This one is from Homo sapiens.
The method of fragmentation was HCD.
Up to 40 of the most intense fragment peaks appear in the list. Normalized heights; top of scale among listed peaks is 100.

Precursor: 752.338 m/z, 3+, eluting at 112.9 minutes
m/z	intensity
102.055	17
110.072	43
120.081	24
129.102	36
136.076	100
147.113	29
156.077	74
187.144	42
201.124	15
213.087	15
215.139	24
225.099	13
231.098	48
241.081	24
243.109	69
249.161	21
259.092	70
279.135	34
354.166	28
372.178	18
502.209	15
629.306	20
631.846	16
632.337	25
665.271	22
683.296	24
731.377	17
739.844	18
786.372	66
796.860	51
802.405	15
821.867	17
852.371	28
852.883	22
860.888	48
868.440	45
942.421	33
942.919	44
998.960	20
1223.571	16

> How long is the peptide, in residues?
Peptide length = 18 residues.

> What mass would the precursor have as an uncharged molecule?
Applying (m/z − 1.00728) × 3 yields 2253.992 Da.

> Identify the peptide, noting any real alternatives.
EELYQNLTREQADYC(cam)VSH (prob. 0.99)

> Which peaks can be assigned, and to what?
- 102.06: a1
- 110.07: imm(H)
- 136.08: imm(Y)
- 156.08: y1
- 187.14: int(LT-CO)
- 215.14: int(LT)
- 225.10: y2-H2O
- 231.10: a2
- 241.08: b2-H2O
- 243.11: y2
- 259.09: b2
- 354.17: b3-H2O
- 372.18: b3
- 502.21: y4
- 665.27: y5
- 683.30: y11++
- 739.84: y12++
- 796.86: y13++
- 852.37: y14-NH3++
- 860.89: y14++
- 942.42: y15++
- 942.92: y15++ iso1
- 998.96: y16++

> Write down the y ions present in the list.
y1, y2, y4, y5, y11, y12, y13, y14, y15 and y16.

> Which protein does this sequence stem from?
Spectrin alpha chain, non-erythrocytic 1 (SPTAN1, Q13813), residues 2427 to 2444.

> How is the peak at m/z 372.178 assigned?
Ion b3 is the peak at m/z 372.178: the first 3 residues (EEL), charge 1+.